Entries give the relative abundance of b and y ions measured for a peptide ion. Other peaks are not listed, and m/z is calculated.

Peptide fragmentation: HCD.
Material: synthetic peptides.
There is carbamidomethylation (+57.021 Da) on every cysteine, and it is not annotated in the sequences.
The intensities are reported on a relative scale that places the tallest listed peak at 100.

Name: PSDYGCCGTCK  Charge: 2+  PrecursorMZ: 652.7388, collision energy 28
(147.11, 18) y1
(185.09, 39) b2
(300.12, 62) b3
(307.14, 27) y2
(408.19, 9) y3
(463.18, 21) b4
(465.21, 10) y4
(625.24, 20) y5
(785.27, 16) y6
(842.30, 100) y7
(998.33, 10) b9
(1005.36, 64) y8
(1120.39, 75) y9
(1207.42, 90) y10

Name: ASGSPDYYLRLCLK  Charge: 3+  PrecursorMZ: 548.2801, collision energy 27
(147.11, 4) y1
(159.08, 21) b2
(216.10, 1) b3
(260.20, 2) y2
(303.13, 6) b4
(420.23, 1) y3
(483.28, 1) y7^2+
(533.31, 1) y4
(564.82, 12) y8^2+
(622.33, 5) y9^2+
(670.86, 95) y10^2+
(689.41, 2) y5
(714.37, 17) y11^2+
(742.88, 100) y12^2+
(786.40, 41) y13^2+
(802.50, 2) y6
(965.56, 3) y7
(1128.62, 2) y8
(1243.65, 1) y9
(1340.70, 1) y10

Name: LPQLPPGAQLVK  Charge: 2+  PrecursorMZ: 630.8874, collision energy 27
(147.11, 2) y1
(211.14, 6) b2
(246.18, 2) y2
(339.20, 36) b3
(359.27, 1) y3
(405.25, 10) y8^2+
(452.29, 38) b4
(461.79, 1) y9^2+
(487.32, 1) y4
(525.82, 2) y10^2+
(549.34, 2) b5
(558.36, 1) y5
(574.35, 46) y11^2+
(615.38, 1) y6
(703.41, 1) b7
(712.44, 7) y7
(774.45, 1) b8
(809.49, 100) y8
(902.51, 2) b9
(922.57, 12) y9
(1015.59, 1) b10
(1050.63, 7) y10
(1114.66, 1) b11
(1147.68, 1) y11

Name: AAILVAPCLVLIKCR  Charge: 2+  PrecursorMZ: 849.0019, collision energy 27
(175.12, 15) y1
(256.17, 32) b3
(369.25, 30) b4
(468.32, 27) b5
(531.30, 7) y8^2+
(539.36, 15) b6
(579.83, 15) y9^2+
(615.35, 23) y10^2+
(721.42, 17) y12^2+
(1158.65, 100) y9
(1229.69, 51) y10
(1328.75, 22) y11

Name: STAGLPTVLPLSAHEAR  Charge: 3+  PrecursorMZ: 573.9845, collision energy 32
(175.12, 1) y1
(189.09, 10) b2
(246.16, 5) y2
(256.63, 1) y4^2+
(260.12, 2) b3
(317.15, 19) b4
(335.67, 1) y6^2+
(375.20, 1) y3
(392.21, 1) y7^2+
(430.23, 6) b5
(440.74, 24) y8^2+
(497.28, 10) y9^2+
(512.26, 4) y4
(527.28, 1) b6
(546.81, 4) y10^2+
(583.29, 4) y5
(597.34, 3) y11^2+
(628.33, 1) b7
(645.86, 29) y12^2+
(670.33, 9) y6
(673.38, 1) b14^2+
(702.40, 1) y13^2+
(727.40, 1) b8
(766.43, 1) y15^2+
(783.41, 4) y7
(840.48, 1) b9
(880.46, 100) y8
(993.55, 18) y9
(1092.62, 7) y10
(1193.66, 4) y11
(1290.72, 2) y12

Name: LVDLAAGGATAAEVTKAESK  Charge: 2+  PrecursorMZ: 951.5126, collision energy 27
(147.11, 7) y1
(213.16, 11) b2
(234.14, 25) y2
(328.19, 70) b3
(434.22, 22) y4
(441.27, 19) b4
(512.31, 43) b5
(583.34, 22) b6
(640.37, 12) b7
(663.37, 19) y6
(695.86, 18) y15^2+
(697.39, 11) b8
(731.38, 22) y16^2+
(762.44, 17) y7
(768.43, 16) b9
(845.44, 40) y18^2+
(891.48, 18) y8
(962.52, 21) y9
(1033.55, 25) y10
(1134.60, 44) y11
(1140.59, 8) b13
(1205.64, 24) y12
(1262.66, 39) y13
(1319.68, 100) y14
(1390.72, 75) y15
(1461.75, 42) y16

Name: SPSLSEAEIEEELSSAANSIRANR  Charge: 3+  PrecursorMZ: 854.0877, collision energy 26
(185.09, 8) b2
(272.12, 9) b3
(385.21, 7) b4
(472.24, 5) b5
(601.28, 4) b6
(630.34, 1) y12^2+
(672.32, 4) b7
(694.87, 2) y13^2+
(759.39, 8) y14^2+
(823.91, 20) y15^2+
(880.45, 20) y16^2+
(914.45, 2) b9
(944.97, 29) y17^2+
(980.49, 46) y18^2+
(1045.01, 36) y19^2+
(1088.53, 100) y20^2+
(1145.07, 21) y21^2+
(1188.59, 38) y22^2+

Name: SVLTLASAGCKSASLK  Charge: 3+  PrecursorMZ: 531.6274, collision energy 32
(147.11, 27) y1
(187.11, 61) b2
(260.20, 6) y2
(300.19, 15) b3
(347.23, 4) y3
(401.24, 4) b4
(418.27, 2) y4
(425.73, 3) y8^2+
(461.24, 7) y9^2+
(504.76, 32) y10^2+
(540.28, 59) y11^2+
(588.31, 7) b12^2+
(596.82, 67) y12^2+
(623.83, 1) b13^2+
(633.39, 3) y6
(647.35, 89) y13^2+
(667.34, 3) b14^2+
(703.89, 100) y14^2+
(793.42, 4) y7
(850.45, 23) y8
(921.48, 15) y9
(1008.51, 25) y10
(1079.55, 23) y11
(1192.64, 6) y12

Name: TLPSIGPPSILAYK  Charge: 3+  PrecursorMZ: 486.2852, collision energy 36
(147.11, 84) y1
(215.14, 48) b2
(310.18, 44) y2
(381.21, 41) y3
(444.76, 27) y8^2+
(494.30, 65) y4
(569.33, 18) b6
(607.38, 17) y5
(694.41, 27) y6
(791.47, 100) y7
(888.52, 26) y8

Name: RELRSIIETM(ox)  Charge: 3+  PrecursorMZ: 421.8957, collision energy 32
(166.05, 84) y1
(267.10, 11) y2
(278.17, 11) b4^2+
(286.15, 10) b2
(321.69, 19) b5^2+
(378.23, 36) b6^2+
(434.77, 46) b7^2+
(499.29, 100) b8^2+
(549.82, 16) b9^2+

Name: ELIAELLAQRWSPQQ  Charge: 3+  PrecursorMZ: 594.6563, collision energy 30
(147.08, 100) y1
(243.13, 34) b2
(356.22, 12) b3
(372.19, 33) y3
(427.26, 15) b4
(782.47, 10) b7

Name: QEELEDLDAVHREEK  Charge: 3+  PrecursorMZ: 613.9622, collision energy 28
(147.11, 4) y1
(258.11, 12) b2
(276.16, 11) y2
(349.68, 7) y5^2+
(387.15, 4) b3
(434.74, 21) y7^2+
(492.25, 12) y8^2+
(548.79, 33) y9^2+
(561.30, 7) y4
(606.30, 73) y10^2+
(670.83, 100) y11^2+
(698.36, 23) y5
(727.37, 56) y12^2+
(791.89, 60) y13^2+
(797.43, 4) y6
(847.39, 4) b14^2+
(856.41, 14) y14^2+
(868.46, 8) y7
(983.49, 7) y8